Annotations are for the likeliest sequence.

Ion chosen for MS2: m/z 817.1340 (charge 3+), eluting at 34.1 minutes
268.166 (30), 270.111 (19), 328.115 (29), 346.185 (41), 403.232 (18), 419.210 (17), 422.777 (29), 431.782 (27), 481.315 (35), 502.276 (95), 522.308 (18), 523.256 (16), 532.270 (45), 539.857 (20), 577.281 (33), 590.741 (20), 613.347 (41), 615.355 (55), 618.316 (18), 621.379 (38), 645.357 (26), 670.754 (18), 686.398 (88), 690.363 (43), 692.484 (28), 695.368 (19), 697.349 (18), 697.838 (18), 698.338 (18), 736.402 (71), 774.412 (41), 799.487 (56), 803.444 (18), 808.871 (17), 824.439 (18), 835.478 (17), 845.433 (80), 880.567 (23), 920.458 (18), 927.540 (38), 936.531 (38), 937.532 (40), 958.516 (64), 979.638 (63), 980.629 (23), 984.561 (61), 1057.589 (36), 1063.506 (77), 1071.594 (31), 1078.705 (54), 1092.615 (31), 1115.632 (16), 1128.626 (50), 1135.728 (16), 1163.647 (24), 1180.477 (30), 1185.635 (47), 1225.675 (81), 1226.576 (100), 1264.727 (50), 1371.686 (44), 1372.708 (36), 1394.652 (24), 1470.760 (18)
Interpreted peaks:
y3 +GNR 346.185
y5 +GV 502.276
y6 +I 615.355
y7 +A 686.398
y8 +L 799.487
y10 +GA 927.540
y11 +G 984.561
y12 +S 1071.594
y13 +G 1128.626
y14 +G 1185.635
y16 +GE 1371.686
y17 +V 1470.760
b6 692.484
b8 +ST 880.567
b9 +V 979.638
b10 +V 1078.705
b10(2+) 539.857
b11 +G 1135.728
b8-18(2+) 431.782
b9-18(2+) 481.315
Putative peptide: LRVPIISTVVGEGGSGGALAIGVGNR, very strong
Modifications: none | Mass error: -0.4 ppm | Intensity explained: 38% | Bonds covered: 15 of 25 | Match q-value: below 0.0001 | Protein: Acetyl-coenzyme A carboxylase carboxyl transferase subunit alpha (accA, Q1D555) | Protein positions: 191-216 | Taxon: Myxococcus xanthus | Precursor neutral mass: 2448.380 Da | Residues whose order the peaks leave open: L1-I6, S7-T8, G17-A18, G22-V23, G24-R26
Apparently also in the isolation window: HVSVVVDPDDYPAVLAELEQQK (3+), giving y3 403.232, b5 522.308, b6 621.379, y5 645.357, b7 736.402, y9 1057.589, b10 1063.506, b11 1226.576

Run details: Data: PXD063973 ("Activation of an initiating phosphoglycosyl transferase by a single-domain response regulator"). Taxon: Myxococcus xanthus DK 1622. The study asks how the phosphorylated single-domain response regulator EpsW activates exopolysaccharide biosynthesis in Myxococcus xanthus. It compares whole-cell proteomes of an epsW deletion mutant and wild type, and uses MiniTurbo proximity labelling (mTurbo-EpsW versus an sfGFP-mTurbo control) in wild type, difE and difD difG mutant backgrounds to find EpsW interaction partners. Experimental condition: strain: DK1622 background; material: cells. The digest was prepared with trypsin. Instrument: Orbitrap Exploris 480 (fragmentation by HCD).